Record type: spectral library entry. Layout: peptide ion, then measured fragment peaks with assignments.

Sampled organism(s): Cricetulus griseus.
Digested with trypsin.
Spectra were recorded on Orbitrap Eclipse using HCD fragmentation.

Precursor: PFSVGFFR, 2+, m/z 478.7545
101.071 4
102.055 3
110.071 5
120.081 24 imm F
129.102 9
130.086 3
136.076 9
141.102 4
143.118 2
147.113 5
169.097 3
173.129 3
175.119 15 y1
178.134 5
181.628 6
183.113 2
183.149 4
187.144 7
197.129 3
198.088 3
199.181 8
200.139 2
201.124 23
207.113 3 internal FS-CO
211.145 2
213.160 3
215.140 3
217.134 61 a2
219.134 4
227.176 6
229.119 8
233.165 8
235.108 4 internal FS
237.124 2
245.129 20 b2
261.160 3
274.188 3
279.171 4
297.156 3
305.161 4 y2-NH3
311.172 2
314.151 6 b3-H2O
332.161 10 b3
342.203 2
349.152 3
366.178 10
385.257 9
391.200 2 internal FSVG
469.256 3 y3
469.749 5 precursor-H2O²⁺
500.284 3
501.286 4
526.279 26 y4
613.368 5
614.367 5
615.358 4
625.347 18 y5
712.379 100 y6
726.451 3
727.454 10
742.458 7
841.436 5 y7-H2O
842.427 3 y7-NH3
859.447 55 y7
Reliability: near certain

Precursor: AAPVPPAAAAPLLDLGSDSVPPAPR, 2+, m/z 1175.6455
163.060 3
168.066 2
169.133 14
175.119 9 y1
181.621 10
181.631 9
186.076 2
197.128 5
204.087 14
240.134 19 b3
266.150 7 internal PPA
272.172 4 y2
311.172 3 internal PAAA
311.208 6 a4
337.188 8 internal PPAA
339.205 3 b4
360.156 5
380.228 2
408.224 9 internal PPAAA
451.266 5
455.263 3
462.273 3 internal PVPPA
479.262 21 internal PPAAAA
520.290 3 y5-NH3
537.315 18 y5
550.299 2
604.347 3 b7
675.382 4 b8
694.268 2
723.415 9 y7
817.459 3 b10
917.508 3
941.441 2
982.500 3 y10
1006.545 66 y21²⁺
1007.046 100 y21²⁺+i
1007.141 2
1071.607 5
1072.606 6
1095.579 9 y11
1104.500 2
1105.504 3
1196.595 7
1210.616 4 y12
1335.620 2
1345.640 3
1382.649 3
1383.657 3
1393.676 9
1395.678 5
1426.793 3
1530.731 3
1531.718 4
1532.719 4
1533.828 26 y15
1556.735 6
1604.867 8 y16
1645.805 3
1675.900 8 y17
1739.833 2
1747.962 3
1817.970 2 y19
1876.851 3
1915.028 7 y20
Reliability: near certain